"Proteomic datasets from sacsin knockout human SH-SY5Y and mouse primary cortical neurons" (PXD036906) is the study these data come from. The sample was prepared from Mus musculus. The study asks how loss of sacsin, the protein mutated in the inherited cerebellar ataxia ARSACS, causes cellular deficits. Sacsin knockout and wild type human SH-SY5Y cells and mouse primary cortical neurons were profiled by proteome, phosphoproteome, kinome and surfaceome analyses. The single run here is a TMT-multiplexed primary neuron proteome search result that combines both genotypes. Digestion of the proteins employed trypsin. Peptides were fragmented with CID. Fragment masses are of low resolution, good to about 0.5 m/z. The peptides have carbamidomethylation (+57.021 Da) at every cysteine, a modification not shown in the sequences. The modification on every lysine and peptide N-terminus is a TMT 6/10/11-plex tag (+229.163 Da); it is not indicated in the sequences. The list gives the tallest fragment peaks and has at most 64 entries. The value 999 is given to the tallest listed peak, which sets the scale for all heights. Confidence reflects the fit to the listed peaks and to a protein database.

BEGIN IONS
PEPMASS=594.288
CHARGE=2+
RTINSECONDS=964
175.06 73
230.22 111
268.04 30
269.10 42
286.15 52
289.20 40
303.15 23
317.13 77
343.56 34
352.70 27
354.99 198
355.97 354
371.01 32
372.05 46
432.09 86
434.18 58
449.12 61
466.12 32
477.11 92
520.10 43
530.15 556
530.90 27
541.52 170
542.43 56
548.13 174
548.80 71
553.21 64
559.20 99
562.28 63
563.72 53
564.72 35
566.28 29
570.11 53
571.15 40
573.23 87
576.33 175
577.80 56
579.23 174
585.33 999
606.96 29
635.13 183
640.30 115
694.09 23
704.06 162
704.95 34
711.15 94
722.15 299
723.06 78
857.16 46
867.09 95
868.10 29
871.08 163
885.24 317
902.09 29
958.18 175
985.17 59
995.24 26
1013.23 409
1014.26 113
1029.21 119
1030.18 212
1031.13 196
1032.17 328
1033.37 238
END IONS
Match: SCASSYQR (very strong, 99%)
Modified residues: only the fixed ones
Chemical formula: C45[13C]4H79N14[15N]O17S
Bonds covered: 7 of 7
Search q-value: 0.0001
Protein: Folliculin-interacting protein 1 (Fnip1, Q68FD7)
Organism: Mus musculus
Observed mass: 1186.561 Da
Order taken from the database: none
Peak annotations:
- y1, 175.06
- a1, 289.20
- y2, 303.15
- b1, 317.13
- y6^2, 355.97
- y3, 466.12
- b2, 477.11
- a3, 520.10
- b3-18, 530.15
- b3, 548.13
- y4, 553.21
- parent-18^2, 585.33
- b4, 635.13
- y5, 640.30
- y6, 711.15
- b5, 722.15
- b5 13C, 723.06
- y7, 871.08
- b6, 885.24
- b7-18, 995.24
- b7, 1013.23
- b7 13C, 1014.26